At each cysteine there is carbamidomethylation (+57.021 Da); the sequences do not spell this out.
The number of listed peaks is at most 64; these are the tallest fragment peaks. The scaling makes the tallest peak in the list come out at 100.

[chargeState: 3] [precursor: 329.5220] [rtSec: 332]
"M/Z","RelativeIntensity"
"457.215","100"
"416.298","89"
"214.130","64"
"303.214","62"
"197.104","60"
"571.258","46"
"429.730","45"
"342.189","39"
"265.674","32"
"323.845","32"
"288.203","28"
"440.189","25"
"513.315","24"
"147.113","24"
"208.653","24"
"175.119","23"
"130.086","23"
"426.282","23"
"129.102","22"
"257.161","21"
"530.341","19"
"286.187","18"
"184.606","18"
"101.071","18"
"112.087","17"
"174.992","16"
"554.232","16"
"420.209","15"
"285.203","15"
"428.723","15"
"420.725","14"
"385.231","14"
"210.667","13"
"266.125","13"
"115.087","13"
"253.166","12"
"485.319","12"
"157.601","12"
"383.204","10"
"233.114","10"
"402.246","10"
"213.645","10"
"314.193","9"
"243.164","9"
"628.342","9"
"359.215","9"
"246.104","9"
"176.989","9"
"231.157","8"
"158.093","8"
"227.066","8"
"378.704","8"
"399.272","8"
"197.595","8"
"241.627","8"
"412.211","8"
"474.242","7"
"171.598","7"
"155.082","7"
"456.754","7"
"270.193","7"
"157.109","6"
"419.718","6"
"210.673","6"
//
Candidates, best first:
  GRQDNIRK, probability 0.99
Mods: none; Molecular formula: C39H71N17O13; Precursor error: +2.5 ppm; Matched intensity: 67%; Source protein: Purine-rich element-binding protein gamma (Purg, Q8R4E6); Protein's organism: Mus musculus; Neutral mass: 985.544 Da; Order not shown by the fragments: G1-R2
What each peak is: 147.11 [y1], 303.21 [y2], 416.30 [y3], 208.65 [y3 2+], 530.34 [y4], 265.67 [y4 2+], 214.13 [b2], 342.19 [b3], 171.60 [b3 2+], 457.22 [b4], 571.26 [b5], 420.73 [b7 2+], 129.10 [y1-H2O], 130.09 [y1-NH3], 285.20 [y2-H2O], 286.19 [y2-NH3], 399.27 [y3-NH3], 513.32 [y4-NH3], 257.16 [y4-NH3 2+], 628.34 [y5-NH3], 378.70 [y6-NH3 2+], 456.75 [y7-NH3 2+], 197.10 [b2-NH3], 440.19 [b4-NH3], 554.23 [b5-NH3], 412.21 [b7-NH3 2+], 314.19 [a3], 323.85 [prec-NH3 3+], 270.19 [internal IR], 101.07 [imm(Q)], 112.09 [imm(R-NH3)]

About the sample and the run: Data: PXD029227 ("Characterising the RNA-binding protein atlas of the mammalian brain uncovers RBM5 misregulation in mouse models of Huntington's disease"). The specimen is from Mus musculus. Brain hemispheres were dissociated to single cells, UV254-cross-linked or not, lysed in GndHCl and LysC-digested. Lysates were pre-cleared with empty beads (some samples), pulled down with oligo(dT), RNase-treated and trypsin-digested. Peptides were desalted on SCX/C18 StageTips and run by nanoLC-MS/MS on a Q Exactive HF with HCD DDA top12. Experimental condition: material: brain hemisphere dissociated cells; genotype: wild type (R6/2 littermate); treatment: UV cross-linked (254 nm); extract: oligo(dT) pull-down of RNA-bound peptides; method: Q Exactive HF, C18 nanoLC, DDA. The digest was prepared with trypsin. Acquired with HCD fragmentation.